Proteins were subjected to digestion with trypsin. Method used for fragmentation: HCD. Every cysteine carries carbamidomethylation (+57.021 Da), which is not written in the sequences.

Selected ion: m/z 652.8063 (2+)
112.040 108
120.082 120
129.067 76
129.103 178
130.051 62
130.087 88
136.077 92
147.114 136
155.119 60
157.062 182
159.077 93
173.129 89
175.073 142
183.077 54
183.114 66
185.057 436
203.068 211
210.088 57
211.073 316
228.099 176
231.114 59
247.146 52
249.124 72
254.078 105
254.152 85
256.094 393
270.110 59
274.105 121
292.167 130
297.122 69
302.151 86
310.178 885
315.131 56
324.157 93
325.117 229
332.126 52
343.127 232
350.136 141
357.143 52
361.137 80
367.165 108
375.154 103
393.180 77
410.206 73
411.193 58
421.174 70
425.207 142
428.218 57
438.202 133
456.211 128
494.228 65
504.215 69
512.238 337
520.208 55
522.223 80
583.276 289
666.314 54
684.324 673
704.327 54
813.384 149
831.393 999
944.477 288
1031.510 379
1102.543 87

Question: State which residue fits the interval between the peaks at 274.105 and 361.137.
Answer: A residue mass of 87.032, that of serine (S), matches the observed gap of 87.032.

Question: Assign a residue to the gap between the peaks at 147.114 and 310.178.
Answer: The gap amounts to 163.064; the matching residue is tyrosine (Y) at residue mass 163.063.

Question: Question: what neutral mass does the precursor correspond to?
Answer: 1303.598 Da, from (m/z − 1.00728) × 2.

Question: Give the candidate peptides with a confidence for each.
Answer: N(deam)SASLFTASDYK [almost certain, 99%]

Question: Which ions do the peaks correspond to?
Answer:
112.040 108 none
120.082 120 imm F
129.067 76 none
129.103 178 y1-H2O
130.051 62 none
130.087 88 y1-NH3
136.077 92 imm Y
147.114 136 y1
155.119 60 none
157.062 182 none
159.077 93 int. SA
173.129 89 none
175.073 142 a2
183.077 54 none
183.114 66 none
185.057 436 b2-H2O
203.068 211 b2
210.088 57 none
211.073 316 none
228.099 176 none
231.114 59 int. FT-H2O
247.146 52 none
249.124 72 int. FT
254.078 105 none
254.152 85 none
256.094 393 b3-H2O
270.110 59 none
274.105 121 b3
292.167 130 y2-H2O
297.122 69 none
302.151 86 none
310.178 885 y2
315.131 56 none
324.157 93 none
325.117 229 none
332.126 52 none
343.127 232 b4-H2O
350.136 141 none
357.143 52 none
361.137 80 b4
367.165 108 none
375.154 103 int. TASD
393.180 77 none
410.206 73 none
411.193 58 none
421.174 70 none
425.207 142 y3
428.218 57 none
438.202 133 none
456.211 128 b5-H2O
494.228 65 y4-H2O
504.215 69 none
512.238 337 y4
520.208 55 none
522.223 80 none
583.276 289 y5
666.314 54 y6-H2O
684.324 673 y6
704.327 54 b7-H2O
813.384 149 y7-H2O
831.393 999 y7
944.477 288 y8
1031.510 379 y9
1102.543 87 y10